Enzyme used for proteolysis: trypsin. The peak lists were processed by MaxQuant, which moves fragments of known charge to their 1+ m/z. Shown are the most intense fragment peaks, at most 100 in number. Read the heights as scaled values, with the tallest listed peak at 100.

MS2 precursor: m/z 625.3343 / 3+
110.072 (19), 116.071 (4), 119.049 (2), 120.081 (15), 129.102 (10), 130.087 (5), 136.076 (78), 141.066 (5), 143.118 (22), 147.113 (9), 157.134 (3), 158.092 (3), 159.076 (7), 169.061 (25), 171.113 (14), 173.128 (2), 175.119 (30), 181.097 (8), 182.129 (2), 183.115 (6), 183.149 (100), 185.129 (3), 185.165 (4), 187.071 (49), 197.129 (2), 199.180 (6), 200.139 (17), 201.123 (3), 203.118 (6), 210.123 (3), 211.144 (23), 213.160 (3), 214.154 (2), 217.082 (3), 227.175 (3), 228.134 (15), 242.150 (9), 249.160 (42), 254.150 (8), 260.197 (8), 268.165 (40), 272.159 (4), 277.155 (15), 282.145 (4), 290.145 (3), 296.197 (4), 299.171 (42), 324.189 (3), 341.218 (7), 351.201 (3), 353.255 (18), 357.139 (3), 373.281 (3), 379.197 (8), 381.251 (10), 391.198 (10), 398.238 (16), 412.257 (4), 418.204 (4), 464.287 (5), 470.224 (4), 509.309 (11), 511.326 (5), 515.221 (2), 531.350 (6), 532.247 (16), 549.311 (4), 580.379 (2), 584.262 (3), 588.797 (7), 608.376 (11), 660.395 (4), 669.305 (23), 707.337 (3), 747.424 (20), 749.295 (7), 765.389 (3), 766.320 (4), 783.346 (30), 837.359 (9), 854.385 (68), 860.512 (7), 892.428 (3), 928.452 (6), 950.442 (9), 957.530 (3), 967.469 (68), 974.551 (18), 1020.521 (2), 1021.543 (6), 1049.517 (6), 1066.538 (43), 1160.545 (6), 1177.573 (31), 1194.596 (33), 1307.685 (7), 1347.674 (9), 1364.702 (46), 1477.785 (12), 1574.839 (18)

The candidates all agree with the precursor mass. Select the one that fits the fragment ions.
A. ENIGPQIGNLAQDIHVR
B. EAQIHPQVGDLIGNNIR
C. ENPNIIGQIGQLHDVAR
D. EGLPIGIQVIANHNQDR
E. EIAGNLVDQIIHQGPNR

D, that is, EGLPIGIQVIANHNQDR.

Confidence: very strong
Peak identities: 110.07 = H immonium; 143.12 = int. GL-CO; 157.13 = int. IA-CO; 158.09 = y1-NH3; 159.08 = a2; 169.06 = b2-H2O; 171.11 = int. GL; 175.12 = y1; 183.15 = int. LP-CO; 185.13 = int. IA; 185.17 = int. VI-CO; 187.07 = b2; 200.14 = int. QV-CO; 211.14 = int. LP; 213.16 = int. VI; 214.15 = int. IQ-CO; 228.13 = int. QV; 242.15 = int. IQ; 268.17 = int. GLP; 272.16 = a3; 282.15 = b3-H2O; 290.15 = y2; 299.17 = int. GIQ; 341.22 = int. IQV; 379.20 = b4-H2O; 381.25 = int. GLPI; 398.24 = int. GIQV; 412.26 = int. IGIQ; 418.20 = y3; 509.31 = int. PIGIQ; 515.22 = y4-NH3; 532.25 = y4; 588.80 = y10-H2O 2+; 608.38 = int. PIGIQV; 669.31 = y5; 766.32 = y6-NH3; 783.35 = y6; 837.36 = y7-NH3; 854.39 = y7; 950.44 = y8-NH3; 967.47 = y8; 1049.52 = y9-NH3; 1066.54 = y9; 1177.57 = y10-NH3; 1194.60 = y10; 1307.69 = y11; 1347.67 = y12-NH3; 1364.70 = y12; 1477.79 = y13; 1574.84 = y14